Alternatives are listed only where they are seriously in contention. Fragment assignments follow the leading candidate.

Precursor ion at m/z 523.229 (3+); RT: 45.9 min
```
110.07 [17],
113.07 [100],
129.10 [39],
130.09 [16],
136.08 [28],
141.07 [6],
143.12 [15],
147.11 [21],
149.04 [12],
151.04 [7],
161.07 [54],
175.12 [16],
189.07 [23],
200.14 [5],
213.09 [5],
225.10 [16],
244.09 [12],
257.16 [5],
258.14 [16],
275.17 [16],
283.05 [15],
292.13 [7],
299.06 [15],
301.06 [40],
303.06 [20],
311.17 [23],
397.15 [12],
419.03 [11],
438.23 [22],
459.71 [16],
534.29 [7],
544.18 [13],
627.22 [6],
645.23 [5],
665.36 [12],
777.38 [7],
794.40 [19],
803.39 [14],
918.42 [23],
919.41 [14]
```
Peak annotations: 110.07 is H immonium | 129.10 is y1-18 | 130.09 is y1-17 | 136.08 is Y immonium | 147.11 is y1 | 225.10 is b2 | 257.16 is y2-18 | 258.14 is y2-17 | 275.17 is y2 | 397.15 is b4 | 438.23 is y3 | 534.29 is y4-17 | 544.18 is b5 | 627.22 is b6-18 | 645.23 is b6 | 665.36 is y5 | 777.38 is y6-17 | 794.40 is y6
ID: SHDGM(ox)TEENLYQK (0.99)
PTMs: oxidation on M5
Elemental formula: C64H98N18O26S
Calculated monoisotopic mass: 1566.6620 Da
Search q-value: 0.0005
Neutral mass: 1566.665 Da

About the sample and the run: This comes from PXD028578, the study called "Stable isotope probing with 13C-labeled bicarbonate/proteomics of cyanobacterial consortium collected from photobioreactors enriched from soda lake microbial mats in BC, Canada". Material from Phormidium sp. OSCR was analysed. Stable isotope probing with 13C-bicarbonate combined with metaproteomics was used to follow carbon transfer from the cyanobacterium Candidatus Phormidium alkaliphilum to heterotrophic members of an alkaliphilic soda-lake consortium. Cultures from a stirred photobioreactor received 2% 13C bicarbonate under a 16:8 h light:dark cycle. Samples were taken initially and at the end of each day and night over two days. Recorded for this sample: material: cell pellet; treatment: 13C-bicarbonate (2% 13C); setting: stirred photobioreactor, 16:8 h light:dark. Enzyme: trypsin. These are HCD spectra acquired on Q Exactive.